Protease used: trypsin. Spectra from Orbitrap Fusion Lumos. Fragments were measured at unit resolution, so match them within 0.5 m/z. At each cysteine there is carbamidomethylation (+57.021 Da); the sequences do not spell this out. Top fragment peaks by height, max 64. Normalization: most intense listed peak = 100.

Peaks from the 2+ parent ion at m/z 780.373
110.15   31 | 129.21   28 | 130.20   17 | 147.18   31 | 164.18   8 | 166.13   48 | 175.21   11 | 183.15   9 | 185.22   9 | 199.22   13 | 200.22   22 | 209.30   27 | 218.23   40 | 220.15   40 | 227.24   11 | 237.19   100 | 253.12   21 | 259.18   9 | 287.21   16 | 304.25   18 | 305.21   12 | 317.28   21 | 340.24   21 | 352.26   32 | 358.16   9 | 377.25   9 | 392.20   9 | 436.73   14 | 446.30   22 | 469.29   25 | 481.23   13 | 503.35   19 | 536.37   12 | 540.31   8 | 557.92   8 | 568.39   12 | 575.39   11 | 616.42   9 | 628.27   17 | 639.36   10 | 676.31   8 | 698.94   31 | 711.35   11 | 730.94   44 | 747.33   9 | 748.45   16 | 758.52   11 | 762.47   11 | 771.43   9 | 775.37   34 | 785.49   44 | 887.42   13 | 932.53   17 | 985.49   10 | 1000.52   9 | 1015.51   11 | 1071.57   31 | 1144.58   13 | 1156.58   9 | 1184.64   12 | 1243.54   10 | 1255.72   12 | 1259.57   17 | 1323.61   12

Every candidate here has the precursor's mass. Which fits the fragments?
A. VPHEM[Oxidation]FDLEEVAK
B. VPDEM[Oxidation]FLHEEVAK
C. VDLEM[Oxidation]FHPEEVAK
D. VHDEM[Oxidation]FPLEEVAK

D, namely VHDEM[Oxidation]FPLEEVAK. b and y ions matched to peaks: 10 for A, 9 for B, 10 for C and 19 for D.

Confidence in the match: 0.99
Annotated peaks: [(147.18, "y1"), (218.23, "y2"), (317.28, "y3"), (446.30, "y4"), (575.39, "y5"), (785.49, "y7"), (932.53, "y8"), (540.31, "y9²⁺"), (1323.61, "y11"), (730.94, "y12²⁺"), (237.19, "b2"), (352.26, "b3"), (481.23, "b4"), (628.27, "b5"), (775.37, "b6"), (436.73, "b7²⁺"), (985.49, "b8"), (557.92, "b9²⁺"), (1243.54, "b10"), (129.21, "y1-H2O"), (200.22, "y2-H2O"), (209.30, "a2"), (747.33, "a6"), (771.43, "p-H2O²⁺"), (110.15, "imm. H")]